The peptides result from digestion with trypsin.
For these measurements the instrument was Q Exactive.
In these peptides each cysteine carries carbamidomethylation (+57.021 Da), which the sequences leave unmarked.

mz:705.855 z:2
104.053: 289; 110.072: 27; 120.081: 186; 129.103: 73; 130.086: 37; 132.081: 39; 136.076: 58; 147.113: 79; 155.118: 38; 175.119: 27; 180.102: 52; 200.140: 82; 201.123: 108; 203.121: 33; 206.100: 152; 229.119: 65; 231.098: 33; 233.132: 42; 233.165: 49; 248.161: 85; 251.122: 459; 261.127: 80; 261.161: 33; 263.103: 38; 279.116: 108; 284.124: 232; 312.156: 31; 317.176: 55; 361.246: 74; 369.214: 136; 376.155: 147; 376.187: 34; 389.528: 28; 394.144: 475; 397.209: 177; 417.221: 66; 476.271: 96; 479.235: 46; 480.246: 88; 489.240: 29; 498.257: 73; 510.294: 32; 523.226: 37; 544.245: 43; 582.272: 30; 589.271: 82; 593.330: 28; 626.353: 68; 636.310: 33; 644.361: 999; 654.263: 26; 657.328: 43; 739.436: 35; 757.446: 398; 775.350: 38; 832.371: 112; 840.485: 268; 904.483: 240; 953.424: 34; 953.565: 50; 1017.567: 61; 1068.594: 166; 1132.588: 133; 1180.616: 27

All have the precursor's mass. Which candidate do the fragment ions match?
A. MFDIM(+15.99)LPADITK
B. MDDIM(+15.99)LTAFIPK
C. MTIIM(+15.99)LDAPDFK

Pick A, MFDIM(+15.99)LPADITK. b and y ion matches: 12 for A, 1 for B and 1 for C.

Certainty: secure
Matched peaks: immonium M at 104.053; immonium F at 120.081; y1-H2O at 129.103; y1-NH3 at 130.086; y1 at 147.113; internal DI-CO at 201.123; internal DI at 229.119; internal IM(+15.99)-CO at 233.132; y2 at 248.161; a2 at 251.122; internal IM(+15.99) at 261.127; internal FD at 263.103; b2 at 279.116; internal PAD at 284.124; y3 at 361.246; internal DIM(+15.99) at 376.155; internal FDI at 376.187; b3 at 394.144; internal LPAD at 397.209; y4 at 476.271; internal DIM(+15.99)L at 489.240; internal PADIT at 498.257; internal FDIM(+15.99) at 523.226; y6-H2O at 626.353; y6 at 644.361; b5 at 654.263; y7-H2O at 739.436; y7 at 757.446; y8-CH4SO at 840.485; y8 at 904.483; y9-CH4SO at 953.565; y9 at 1017.567; y10-CH4SO at 1068.594; y10 at 1132.588